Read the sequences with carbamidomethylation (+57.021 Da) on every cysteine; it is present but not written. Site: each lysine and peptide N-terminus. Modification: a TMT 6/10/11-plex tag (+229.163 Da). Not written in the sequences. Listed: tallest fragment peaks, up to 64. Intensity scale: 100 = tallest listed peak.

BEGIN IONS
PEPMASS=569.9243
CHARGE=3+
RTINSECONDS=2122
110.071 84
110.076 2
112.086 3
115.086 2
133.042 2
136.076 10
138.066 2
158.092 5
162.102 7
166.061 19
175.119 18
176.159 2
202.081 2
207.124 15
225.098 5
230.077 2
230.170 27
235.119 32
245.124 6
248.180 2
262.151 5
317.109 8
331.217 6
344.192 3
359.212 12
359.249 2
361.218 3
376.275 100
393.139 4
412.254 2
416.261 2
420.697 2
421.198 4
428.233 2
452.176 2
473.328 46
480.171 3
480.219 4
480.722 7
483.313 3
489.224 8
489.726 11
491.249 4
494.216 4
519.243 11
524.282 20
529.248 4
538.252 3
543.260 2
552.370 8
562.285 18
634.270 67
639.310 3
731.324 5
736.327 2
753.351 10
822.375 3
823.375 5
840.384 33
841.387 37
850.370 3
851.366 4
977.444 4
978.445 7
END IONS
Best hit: ECDPHSNDYVSR (near certain)
Modified residues: only the fixed ones
Monoisotopic mass: 1706.7521 Da
Error: -0.6 ppm
Share of listed intensity explained: 58%
Source protein: Eukaryotic translation initiation factor 3 subunit C (eIF3c, A1ZAX1)
Protein's organism: Drosophila melanogaster
Measured neutral mass: 1706.751 Da
Residues the ladder does not order: none
Explained peaks:
110.071 → H immonium
634.270 → b3
840.384 → y7
235.119 → int. PH
230.170 → intact tag
524.282 → y4
175.119 → y1
207.124 → int. PH-CO
359.212 → b1
519.243 → b2
136.076 → Y immonium
753.351 → y6
317.109 → int. SND
489.224 → y8^2+
331.217 → a1
245.124 → y2-NH3
731.324 → b4
158.092 → y1-NH3
262.151 → y2
225.098 → int. HS
977.444 → y8
491.249 → a2
393.139 → int. NDY
480.219 → y8-H2O^2+
639.310 → y5
822.375 → y7-H2O
361.218 → y3
480.171 → int. SNDY
850.370 → b5-H2O
112.086 → R-NH3 immonium
344.192 → y3-NH3
133.042 → C(cam) immonium
420.697 → y7^2+
202.081 → int. SN
736.327 → y6-NH3
230.077 → int. ND

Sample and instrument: Species: Drosophila melanogaster. The sample: material: embryos; time: 18-24 h after egg laying; extract: anti-HA immunoprecipitation; mixed conditions: BRWD3-HA IP and Oregon-R control IP, 3 replicates each. Cleaved with trypsin. Acquisition: HCD on Orbitrap Fusion.